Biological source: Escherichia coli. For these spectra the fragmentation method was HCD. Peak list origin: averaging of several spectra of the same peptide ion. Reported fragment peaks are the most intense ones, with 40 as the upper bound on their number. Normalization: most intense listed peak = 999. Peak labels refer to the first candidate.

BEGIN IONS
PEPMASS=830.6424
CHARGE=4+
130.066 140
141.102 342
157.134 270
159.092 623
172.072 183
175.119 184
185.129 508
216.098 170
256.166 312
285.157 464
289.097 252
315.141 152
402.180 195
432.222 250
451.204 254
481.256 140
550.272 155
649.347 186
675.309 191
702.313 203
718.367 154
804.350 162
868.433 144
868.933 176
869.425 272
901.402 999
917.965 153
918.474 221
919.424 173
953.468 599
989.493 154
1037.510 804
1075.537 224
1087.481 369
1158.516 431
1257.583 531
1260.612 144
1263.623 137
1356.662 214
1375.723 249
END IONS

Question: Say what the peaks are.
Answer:
y1 +R	175.119
y3 +QE	432.222
y5 +QD	675.309
y6 +E	804.350
y7 +P	901.402
y7^2	451.204
y8 +W	1087.481
y9 +A	1158.516
y10 +V	1257.583
y11 +V	1356.662
y14^2 +PFH	869.425
y16^2 +PA	953.468
y18^2 +PA	1037.510
b2 +LA	185.129
b3 +A	256.166
b7	702.313
a2	157.134
internal WQ	315.141
internal PFHV	481.256
internal PAPFH	550.272
internal PAPFHV	649.347
immonium W	159.092

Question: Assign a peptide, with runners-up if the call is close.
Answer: LAAMEGEWQTEPAPAPFHVVAWPEQDQER, secure, 99%

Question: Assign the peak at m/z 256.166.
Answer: m/z 256.166 is identified as b3, representing the first 3 residues (LAA), charge 1+.